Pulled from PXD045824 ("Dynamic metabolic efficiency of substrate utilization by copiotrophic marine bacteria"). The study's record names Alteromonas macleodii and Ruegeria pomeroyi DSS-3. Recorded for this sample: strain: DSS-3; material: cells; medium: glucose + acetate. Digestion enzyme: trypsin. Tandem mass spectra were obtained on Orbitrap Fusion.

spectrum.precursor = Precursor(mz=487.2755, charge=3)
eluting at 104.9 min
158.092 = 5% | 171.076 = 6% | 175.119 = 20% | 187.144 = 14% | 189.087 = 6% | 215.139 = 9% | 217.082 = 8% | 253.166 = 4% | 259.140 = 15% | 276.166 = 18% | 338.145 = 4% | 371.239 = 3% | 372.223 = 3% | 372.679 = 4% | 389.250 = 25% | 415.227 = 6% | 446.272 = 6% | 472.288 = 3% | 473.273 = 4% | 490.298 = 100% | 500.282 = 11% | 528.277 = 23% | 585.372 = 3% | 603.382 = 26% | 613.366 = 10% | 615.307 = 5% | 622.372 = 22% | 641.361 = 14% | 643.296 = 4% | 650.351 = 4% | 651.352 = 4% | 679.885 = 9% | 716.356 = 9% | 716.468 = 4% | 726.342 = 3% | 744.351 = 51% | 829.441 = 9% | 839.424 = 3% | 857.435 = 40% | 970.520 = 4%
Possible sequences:
* TDLREELITLTR - 99%
PTMs: none
Formula: C62H110N18O22
Monoisotopic mass: 1458.8042 Da
Intensity explained: 88%
Bond coverage: 9 of 11
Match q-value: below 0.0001
Protein: Acetyl-coenzyme A carboxylase carboxyl transferase subunit beta (accD, Q5LLV4)
Protein positions: 266-277
Measured neutral mass: 1458.805 Da
Order not shown by the fragments: L3-E5
Explained peaks: y_1 (175.119), y_2 (276.166), y_3 (389.250), y_4 (490.298), y_5 (603.382), y_6 (716.468), y_10++ (622.372), y_11++ (679.885), b_2 (217.082), b_5 (615.307), b_6 (744.351), b_6++ (372.679), b_7 (857.435), b_8 (970.520), y_1-NH3 (158.092), y_2-NH3 (259.140), y_3-H2O (371.239), y_3-NH3 (372.223), y_4-H2O (472.288), y_4-NH3 (473.273), y_5-H2O (585.372), y_10-H2O++ (613.366), b_6-H2O (726.342), b_7-H2O (839.424), a_2 (189.087), a_6 (716.356), a_7 (829.441), internal IT-CO (187.144), internal IT (215.139), internal LREE (528.277)